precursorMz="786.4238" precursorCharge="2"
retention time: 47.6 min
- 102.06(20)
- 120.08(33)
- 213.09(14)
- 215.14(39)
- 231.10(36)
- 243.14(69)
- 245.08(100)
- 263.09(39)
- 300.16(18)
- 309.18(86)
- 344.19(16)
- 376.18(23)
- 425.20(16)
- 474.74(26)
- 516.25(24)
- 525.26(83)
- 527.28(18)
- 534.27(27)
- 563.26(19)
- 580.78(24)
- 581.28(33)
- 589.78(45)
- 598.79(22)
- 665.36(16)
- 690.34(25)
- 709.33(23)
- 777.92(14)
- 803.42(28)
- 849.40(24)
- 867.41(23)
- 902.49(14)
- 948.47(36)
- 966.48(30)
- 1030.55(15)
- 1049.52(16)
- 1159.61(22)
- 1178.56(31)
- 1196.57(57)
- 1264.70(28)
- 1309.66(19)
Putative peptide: EIGIEQVIYHQSR
Match probability: 0.99
Close rivals: none in contention
Elemental formula: C69H110N20O22
Calculated mass: 1570.8104 Da
Error: +14.4 ppm
Share of listed intensity explained: 24%
Bond coverage: 8 of 12
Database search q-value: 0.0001
Precursor neutral mass: 1570.833 Da
Order not fixed by the main ion series: E1-I2, H10-R13
Explained peaks: 527.28 = y4; 690.34 = y5; 803.42 = y6; 902.49 = y7; 1030.55 = y8; 1159.61 = y9; 665.36 = y11++; 243.14 = b2; 300.16 = b3; 102.06 = a1; 215.14 = a2; 777.92 = precursor-NH3++
Probable second peptide in the scan: EGGHTVGAGTVTEIED (2+, m/z 786.37): 263.09 = y2; 376.18 = y3; 581.28 = b6; 709.33 = b8; 867.41 = b10; 966.48 = b11; 1196.57 = b13; 1309.66 = b14

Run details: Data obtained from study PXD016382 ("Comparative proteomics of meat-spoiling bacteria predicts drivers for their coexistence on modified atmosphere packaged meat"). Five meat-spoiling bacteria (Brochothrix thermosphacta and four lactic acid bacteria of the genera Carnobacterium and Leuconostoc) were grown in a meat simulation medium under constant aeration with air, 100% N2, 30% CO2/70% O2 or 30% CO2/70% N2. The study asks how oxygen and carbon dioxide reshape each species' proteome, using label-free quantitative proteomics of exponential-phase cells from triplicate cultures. Experimental condition: material: bacterial cells; medium: meat simulation medium; time: exponential growth phase. Cleavage enzyme: trypsin. Fragment spectra were generated by HCD and measured on Q Exactive HF-X.